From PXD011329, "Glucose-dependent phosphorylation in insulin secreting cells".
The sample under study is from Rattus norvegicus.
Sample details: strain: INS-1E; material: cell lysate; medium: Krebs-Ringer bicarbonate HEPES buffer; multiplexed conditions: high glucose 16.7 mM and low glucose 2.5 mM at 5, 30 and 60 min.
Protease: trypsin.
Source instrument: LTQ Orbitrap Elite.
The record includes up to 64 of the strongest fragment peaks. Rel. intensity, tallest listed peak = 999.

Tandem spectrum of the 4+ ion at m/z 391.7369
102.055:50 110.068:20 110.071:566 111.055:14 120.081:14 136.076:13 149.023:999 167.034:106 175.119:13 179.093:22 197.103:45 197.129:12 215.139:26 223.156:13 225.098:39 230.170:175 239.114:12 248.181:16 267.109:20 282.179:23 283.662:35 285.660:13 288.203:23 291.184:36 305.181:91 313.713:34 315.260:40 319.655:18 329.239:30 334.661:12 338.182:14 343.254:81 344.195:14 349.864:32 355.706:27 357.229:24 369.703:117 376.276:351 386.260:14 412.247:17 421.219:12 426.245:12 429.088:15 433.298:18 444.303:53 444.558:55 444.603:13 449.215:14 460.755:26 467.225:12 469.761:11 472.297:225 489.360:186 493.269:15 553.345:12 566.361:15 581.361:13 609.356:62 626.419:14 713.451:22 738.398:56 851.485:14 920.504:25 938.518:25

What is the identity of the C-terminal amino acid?
Lysine, written K.

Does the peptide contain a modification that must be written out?
Yes, modified as follows: a TMT 6/10/11-plex tag on the N-terminus and a TMT 6/10/11-plex tag on K9.

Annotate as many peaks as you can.
376.276: y1; 489.360: y2; 626.419: y3; 313.713: y3^2+; 713.451: y4; 357.229: y4^2+; 343.254: b1; 472.297: b2; 609.356: b3; 305.181: b3^2+; 738.398: b4; 369.703: b4^2+; 851.485: b5; 426.245: b5^2+; 938.518: b6; 469.761: b6^2+; 920.504: b6-H2O; 460.755: b6-H2O^2+; 315.260: a1; 444.303: a2; 581.361: a3; 197.103: int. SH-CO; 225.098: int. SH; 239.114: int. EH-CO; 267.109: int. EH; 338.182: int. ISH; 467.225: int. HEIS; 102.055: imm(E); 110.071: imm(H); 230.170: intact tag

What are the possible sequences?
[+229.1629]-LEHEISHLK[+229.1629] - 0.99

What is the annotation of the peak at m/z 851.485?
Ion: b5. m/z: 851.485. Corresponds to the first 5 residues (LEHEI), charge 1+.